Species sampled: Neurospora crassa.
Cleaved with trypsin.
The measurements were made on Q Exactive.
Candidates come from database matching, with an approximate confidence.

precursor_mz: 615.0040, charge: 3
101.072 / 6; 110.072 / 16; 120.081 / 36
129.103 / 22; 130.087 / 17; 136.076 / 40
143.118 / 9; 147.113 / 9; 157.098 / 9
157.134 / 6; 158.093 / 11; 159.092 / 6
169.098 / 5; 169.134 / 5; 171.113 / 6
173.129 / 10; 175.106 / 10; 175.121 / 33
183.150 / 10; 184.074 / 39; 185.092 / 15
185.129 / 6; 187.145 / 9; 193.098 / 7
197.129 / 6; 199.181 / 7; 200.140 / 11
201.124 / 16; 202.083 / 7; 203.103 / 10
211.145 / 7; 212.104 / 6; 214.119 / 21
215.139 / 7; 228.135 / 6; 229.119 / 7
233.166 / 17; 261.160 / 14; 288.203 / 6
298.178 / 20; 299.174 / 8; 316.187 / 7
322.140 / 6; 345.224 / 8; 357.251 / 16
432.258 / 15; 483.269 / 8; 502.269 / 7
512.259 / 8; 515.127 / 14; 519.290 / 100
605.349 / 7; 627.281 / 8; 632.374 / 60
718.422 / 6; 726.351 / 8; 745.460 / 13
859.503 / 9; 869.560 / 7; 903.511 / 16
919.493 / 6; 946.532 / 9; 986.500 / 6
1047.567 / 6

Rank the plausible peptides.
1) TTIFLGYTSNLISSGLR (0.99)

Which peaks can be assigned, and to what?
- y5+, 519.29
- y6+, 632.37
- immonium Y, 136.08
- SN-H2O internal, 184.07
- immonium F, 120.08
- y1+, 175.12
- b3-H2O+, 298.18
- IF-CO internal, 233.17
- IS internal, 201.12
- y4+, 432.26
- b2-H2O+, 185.09
- IF internal, 261.16
- y7+, 745.46
- NL-CO internal, 200.14
- y1-NH3+, 158.09
- IS-CO internal, 173.13
- a2+, 175.11
- b2+, 203.10
- LG-CO internal, 143.12
- y9+, 946.53
- y8+, 859.50
- TI-CO internal, 187.15
- y3+, 345.22
- SN internal, 202.08
- b3+, 316.19
- TI internal, 215.14
- y5-NH3+, 502.27
- TI-H2O internal, 197.13
- LG internal, 171.11
- NL internal, 228.14
- GYT internal, 322.14
- y2+, 288.20